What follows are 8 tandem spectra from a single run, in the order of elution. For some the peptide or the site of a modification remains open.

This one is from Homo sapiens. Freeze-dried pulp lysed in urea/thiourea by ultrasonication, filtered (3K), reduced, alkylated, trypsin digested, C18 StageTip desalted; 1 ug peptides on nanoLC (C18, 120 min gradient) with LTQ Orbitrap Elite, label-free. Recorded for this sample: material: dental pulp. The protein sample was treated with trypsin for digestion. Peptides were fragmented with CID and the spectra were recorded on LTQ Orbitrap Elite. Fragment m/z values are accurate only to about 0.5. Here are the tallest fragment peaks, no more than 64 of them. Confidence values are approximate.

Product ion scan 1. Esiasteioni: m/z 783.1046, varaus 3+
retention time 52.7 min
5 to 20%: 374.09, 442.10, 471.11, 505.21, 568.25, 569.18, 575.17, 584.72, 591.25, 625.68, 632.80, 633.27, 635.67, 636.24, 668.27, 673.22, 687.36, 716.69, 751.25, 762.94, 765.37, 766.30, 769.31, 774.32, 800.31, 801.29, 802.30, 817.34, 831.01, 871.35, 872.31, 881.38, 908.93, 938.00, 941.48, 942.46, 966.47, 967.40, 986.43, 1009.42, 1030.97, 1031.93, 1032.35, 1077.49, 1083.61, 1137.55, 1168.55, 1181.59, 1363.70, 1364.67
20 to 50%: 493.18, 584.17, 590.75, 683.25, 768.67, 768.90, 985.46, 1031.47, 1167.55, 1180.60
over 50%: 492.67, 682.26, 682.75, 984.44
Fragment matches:
y3	374.09
y6	687.36
y9	984.44
y9++	492.67
y10	1083.61
y11	1180.60
y11++	590.75
y20++	1031.47
b12	1167.55
b12++	584.17
b13++	632.80
b14	1363.70
b14++	682.26
b16++	766.30
b17++	831.01
b19++	908.93
y9-H2O	966.47
b14-H2O++	673.22
y9 iso1	985.46
b12 iso1	1168.55
y11 iso1	1181.59
b14 iso1	1364.67
Sequence: SAKPTKPAASDLPVPAEGVR(cit)NIK - speculative, 35%; alternatively anything else - fair, 65%

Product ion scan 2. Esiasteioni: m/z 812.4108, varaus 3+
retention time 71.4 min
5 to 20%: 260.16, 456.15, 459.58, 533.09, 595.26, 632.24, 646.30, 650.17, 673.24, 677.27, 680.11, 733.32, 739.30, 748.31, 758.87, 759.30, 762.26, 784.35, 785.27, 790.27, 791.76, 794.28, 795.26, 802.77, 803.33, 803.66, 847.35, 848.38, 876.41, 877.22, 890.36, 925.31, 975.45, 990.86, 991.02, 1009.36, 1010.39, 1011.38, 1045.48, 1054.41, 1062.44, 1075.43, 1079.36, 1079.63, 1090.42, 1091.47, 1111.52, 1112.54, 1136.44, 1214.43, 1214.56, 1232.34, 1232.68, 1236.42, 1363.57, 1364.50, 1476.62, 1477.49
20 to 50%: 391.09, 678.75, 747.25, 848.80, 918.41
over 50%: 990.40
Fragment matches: -
Sequence: unassigned

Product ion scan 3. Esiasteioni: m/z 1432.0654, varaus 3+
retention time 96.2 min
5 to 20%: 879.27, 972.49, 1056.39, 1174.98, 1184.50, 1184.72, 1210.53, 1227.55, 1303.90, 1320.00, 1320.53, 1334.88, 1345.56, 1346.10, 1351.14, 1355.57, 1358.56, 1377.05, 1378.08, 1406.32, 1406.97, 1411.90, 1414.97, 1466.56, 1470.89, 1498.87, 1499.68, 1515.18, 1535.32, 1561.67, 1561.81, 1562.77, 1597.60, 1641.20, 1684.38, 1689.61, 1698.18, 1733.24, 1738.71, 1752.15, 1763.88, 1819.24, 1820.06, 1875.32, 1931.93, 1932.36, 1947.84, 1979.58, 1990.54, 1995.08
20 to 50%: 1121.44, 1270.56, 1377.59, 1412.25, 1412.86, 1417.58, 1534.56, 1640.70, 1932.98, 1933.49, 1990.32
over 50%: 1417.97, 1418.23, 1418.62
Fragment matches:
y19++	1056.39
y21++	1174.98
b7	879.27
b9	1121.44
b11	1320.53
b13	1561.67
b14	1689.61
b21++	1270.56
b22++	1320.00
b23++	1377.59
b25++	1470.89
b26++	1534.56
b28++	1640.70
b33++	1875.32
b24-H2O++	1417.97
Sequence: LHEEEIQELQAQIQEQHVQ(deam)IDVDVSKPDLTAALRDVR - speculative, 5%; alternatively LHEEEIQELQAQIQEQ(deam)HVQIDVDVSKPDLTAALRDVR - speculative, 5%; alternatively LHEEEIQELQAQIQ(deam)EQHVQIDVDVSKPDLTAALRDVR - speculative, 5%; alternatively LHEEEIQELQAQIQEQHVQIDVDVSKPDLTAALR(cit)DVR - speculative, 5%; alternatively anything else - fair, 80%

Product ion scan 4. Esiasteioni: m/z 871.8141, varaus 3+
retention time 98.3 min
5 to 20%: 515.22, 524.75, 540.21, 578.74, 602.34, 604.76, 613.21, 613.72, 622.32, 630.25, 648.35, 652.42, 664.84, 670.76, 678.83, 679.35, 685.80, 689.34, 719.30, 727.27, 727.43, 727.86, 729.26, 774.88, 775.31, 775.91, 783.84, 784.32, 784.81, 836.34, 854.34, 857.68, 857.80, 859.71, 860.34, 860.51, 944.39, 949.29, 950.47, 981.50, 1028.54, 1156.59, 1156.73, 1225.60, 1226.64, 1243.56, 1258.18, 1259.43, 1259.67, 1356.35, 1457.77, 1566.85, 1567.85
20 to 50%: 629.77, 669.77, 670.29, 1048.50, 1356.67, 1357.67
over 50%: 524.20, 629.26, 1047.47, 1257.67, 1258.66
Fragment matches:
y4	515.22
y5	602.34
y6	689.34
y7	836.34
y9	1047.47
y11	1257.67
y11++	629.26
y12++	685.80
y13	1457.77
y13++	729.26
b6	670.29
b10	1156.59
b10++	578.74
b11	1243.56
b11++	622.32
b12	1356.67
b12++	678.83
b13++	727.86
b14	1566.85
b14++	784.32
b11-H2O	1225.60
b11-H2O++	613.21
b12-H2O++	669.77
b14-H2O++	774.88
y9++ or b5-NH3	524.20
y18-NH3++ or y18-H2O++	1028.54
y9 iso1	1048.50
b12 iso1	1357.67
b14 iso1	1567.85
Sequence: KLLEGEESR(cit)ISLPLPNFSSLNLR - good, 90%
Residues whose order the peaks leave open: K1-E6, E7-I10, P15-N16, L20-R23

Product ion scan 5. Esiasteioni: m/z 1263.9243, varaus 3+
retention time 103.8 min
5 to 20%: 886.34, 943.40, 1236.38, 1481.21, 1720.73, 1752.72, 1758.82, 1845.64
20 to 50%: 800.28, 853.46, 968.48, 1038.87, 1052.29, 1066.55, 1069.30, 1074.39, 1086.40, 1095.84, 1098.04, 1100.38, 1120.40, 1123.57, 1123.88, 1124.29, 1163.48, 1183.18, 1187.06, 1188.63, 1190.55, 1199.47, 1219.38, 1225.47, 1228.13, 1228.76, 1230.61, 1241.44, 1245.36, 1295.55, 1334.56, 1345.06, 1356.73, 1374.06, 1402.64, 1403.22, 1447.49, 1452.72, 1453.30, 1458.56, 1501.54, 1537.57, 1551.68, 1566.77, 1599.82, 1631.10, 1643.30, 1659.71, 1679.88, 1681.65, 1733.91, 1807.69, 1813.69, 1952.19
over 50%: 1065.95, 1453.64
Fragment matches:
y8	853.46
y9	968.48
y11	1230.61
y18++	1065.95
y19++	1123.88
y22++	1295.55
y23++	1345.06
y26++	1501.54
y27++	1551.68
y28++	1631.10
y29++	1681.65
b8	886.34
b10	1100.38
b11	1199.47
b17++	943.40
b21++	1187.06
Sequence: TPEVTC(cam)VVVDVSQEDPEVQFNWYVDGVEVHNAK selected as M+1 - fair, 70%; alternatively TPEVTC(cam)VVVDVSQ(deam)EDPEVQFNWYVDGVEVHNAK - speculative, 10%; alternatively anything else - speculative, 20%

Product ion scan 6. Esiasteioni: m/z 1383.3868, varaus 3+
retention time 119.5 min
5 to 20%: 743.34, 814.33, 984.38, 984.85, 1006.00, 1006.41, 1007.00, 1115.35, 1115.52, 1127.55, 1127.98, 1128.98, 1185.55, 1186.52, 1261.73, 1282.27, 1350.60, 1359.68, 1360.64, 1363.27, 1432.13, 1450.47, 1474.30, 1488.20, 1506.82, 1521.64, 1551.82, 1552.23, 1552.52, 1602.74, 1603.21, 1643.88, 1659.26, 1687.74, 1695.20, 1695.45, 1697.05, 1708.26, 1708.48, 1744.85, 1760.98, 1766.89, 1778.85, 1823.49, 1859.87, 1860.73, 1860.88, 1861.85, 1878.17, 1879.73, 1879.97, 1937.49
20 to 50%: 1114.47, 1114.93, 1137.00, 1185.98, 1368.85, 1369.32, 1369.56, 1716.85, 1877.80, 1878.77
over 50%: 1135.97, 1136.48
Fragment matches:
y7	743.34
y13	1359.68
y14	1506.82
y15	1643.88
y18++	1006.00
y20++	1136.48
y21++	1185.98
y27++	1552.23
y28++	1602.74
y30++	1716.85
b13	1450.47
b16	1778.85
b17	1877.80
b17-H2O	1859.87
b17-NH3	1860.88
y13 iso1	1360.64
b17-H2O iso1	1860.73
b17-NH3 iso1	1861.85
Sequence: FDGALNVDLTEFQTNLVPYPR(cit)IHFPLATYAPVISAEK - speculative, 30%; alternatively anything else - fair, 70%

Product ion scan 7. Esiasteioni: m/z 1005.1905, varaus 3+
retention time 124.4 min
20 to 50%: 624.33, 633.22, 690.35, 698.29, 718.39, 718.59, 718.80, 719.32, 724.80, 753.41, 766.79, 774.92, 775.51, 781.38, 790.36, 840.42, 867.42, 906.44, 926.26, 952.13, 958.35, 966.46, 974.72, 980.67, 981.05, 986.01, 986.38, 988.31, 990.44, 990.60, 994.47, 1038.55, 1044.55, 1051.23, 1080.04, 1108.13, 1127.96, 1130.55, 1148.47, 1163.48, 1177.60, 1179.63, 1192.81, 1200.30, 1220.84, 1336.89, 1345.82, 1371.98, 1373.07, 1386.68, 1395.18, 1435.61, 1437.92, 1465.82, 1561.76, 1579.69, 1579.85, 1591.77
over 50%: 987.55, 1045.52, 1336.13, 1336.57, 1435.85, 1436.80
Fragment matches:
y6	624.33
y7	753.41
y8	840.42
y9	987.55
y10	1044.55
y13	1435.85
y13++	718.80
y14++	774.92
y16++	867.42
y18++	980.67
y25++	1386.68
b13	1465.82
b14++	790.36
b24++	1336.57
b25++	1371.98
b14-NH3	1561.76
b14-NH3++ or b14-H2O++	781.38
y13 iso1	1436.80
Sequence: QLDSYKN(deam)GFLNLALPFFGFSEPLAAPR - tentative, 55%; alternatively QLDSYKNGFLN(deam)LALPFFGFSEPLAAPR - speculative, 30%; alternatively Q(deam)LDSYKNGFLNLALPFFGFSEPLAAPR - speculative, 5%

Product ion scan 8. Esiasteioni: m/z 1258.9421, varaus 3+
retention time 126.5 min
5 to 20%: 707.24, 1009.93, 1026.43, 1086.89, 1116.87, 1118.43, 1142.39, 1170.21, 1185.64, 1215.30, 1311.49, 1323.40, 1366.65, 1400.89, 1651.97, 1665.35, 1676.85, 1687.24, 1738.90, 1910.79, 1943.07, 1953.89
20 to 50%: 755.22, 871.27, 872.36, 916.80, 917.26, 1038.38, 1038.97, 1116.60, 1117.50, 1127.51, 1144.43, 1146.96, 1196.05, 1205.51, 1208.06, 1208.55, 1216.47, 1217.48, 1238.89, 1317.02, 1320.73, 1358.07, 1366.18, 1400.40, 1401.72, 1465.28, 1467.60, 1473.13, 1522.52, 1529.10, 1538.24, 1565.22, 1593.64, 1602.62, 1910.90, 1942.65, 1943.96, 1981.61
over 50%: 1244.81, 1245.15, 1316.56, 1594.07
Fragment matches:
y8	1026.43
y16++	916.80
y17++	1009.93
y18++	1038.97
y19++	1117.50
y21++	1216.47
y23++	1316.56
y26++	1473.13
y27++	1538.24
b9	917.26
b11	1144.43
b12	1215.30
b18	1942.65
y10-H2O	1208.55
Sequence: DALSSVQESQVAQQAR(cit)GWVTDGFSSLKDYWSTVK - fair, 70%; alternatively anything else - speculative, 30%